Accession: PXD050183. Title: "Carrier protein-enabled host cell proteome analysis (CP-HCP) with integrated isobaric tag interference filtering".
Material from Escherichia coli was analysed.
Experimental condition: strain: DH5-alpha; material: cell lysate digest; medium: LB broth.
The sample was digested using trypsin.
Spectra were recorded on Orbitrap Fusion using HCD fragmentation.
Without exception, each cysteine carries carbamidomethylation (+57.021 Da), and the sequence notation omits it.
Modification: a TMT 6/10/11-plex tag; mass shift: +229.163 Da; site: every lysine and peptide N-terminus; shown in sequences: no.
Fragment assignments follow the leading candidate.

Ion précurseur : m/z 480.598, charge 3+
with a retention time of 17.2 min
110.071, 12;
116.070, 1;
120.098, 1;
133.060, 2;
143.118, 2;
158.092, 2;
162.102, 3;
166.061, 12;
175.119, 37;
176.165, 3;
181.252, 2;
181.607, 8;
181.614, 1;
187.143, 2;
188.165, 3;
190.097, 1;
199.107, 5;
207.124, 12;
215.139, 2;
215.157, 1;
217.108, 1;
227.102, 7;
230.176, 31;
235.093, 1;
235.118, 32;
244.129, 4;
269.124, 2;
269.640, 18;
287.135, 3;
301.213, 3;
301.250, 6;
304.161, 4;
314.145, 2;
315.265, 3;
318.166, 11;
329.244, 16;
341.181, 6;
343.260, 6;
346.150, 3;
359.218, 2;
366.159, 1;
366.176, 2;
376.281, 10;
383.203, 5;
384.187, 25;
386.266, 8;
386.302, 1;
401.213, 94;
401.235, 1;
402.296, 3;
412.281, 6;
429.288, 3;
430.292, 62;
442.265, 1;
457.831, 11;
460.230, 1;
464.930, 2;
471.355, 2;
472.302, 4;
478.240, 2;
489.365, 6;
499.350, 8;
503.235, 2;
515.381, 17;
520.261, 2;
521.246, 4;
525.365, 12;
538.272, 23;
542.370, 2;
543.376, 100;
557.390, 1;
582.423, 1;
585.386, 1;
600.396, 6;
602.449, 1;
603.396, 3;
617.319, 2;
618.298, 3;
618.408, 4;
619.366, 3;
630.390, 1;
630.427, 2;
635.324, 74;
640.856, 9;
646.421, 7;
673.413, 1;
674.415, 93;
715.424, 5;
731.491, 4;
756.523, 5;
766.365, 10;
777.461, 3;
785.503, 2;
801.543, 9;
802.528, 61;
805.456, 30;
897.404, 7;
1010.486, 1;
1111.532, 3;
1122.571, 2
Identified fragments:
y1: 175.119
y2: 304.161
y3: 401.213
y4: 538.272
y4(2+): 269.640
y5: 635.324
y5(2+): 318.166
y6: 766.365
y7: 897.404
y8: 1010.486
y9: 1111.532
b4: 674.415
b5: 805.456
y1-17: 158.092
y2-17: 287.135
y3-18: 383.203
y3-17: 384.187
y4-18: 520.261
y4-17: 521.246
y5-18: 617.319
y5-17: 618.298
int TI-28: 187.143
int PE-28: 199.107
int PH-28: 207.124
int TI: 215.139
int PE: 227.102
int PH: 235.118
int MPH: 366.159
imm. H: 110.071
Candidates:
1. VTIMMPHPER (99%)
PTMs: only the fixed ones | Share of listed intensity explained: 50% | Bond coverage: 9 of 9 | Protein match: Phosphoribosylformylglycinamidine synthase (purL, Q8XA46) | Taxon: Escherichia coli | Observed mass: 1438.772 Da | Order taken from the database: none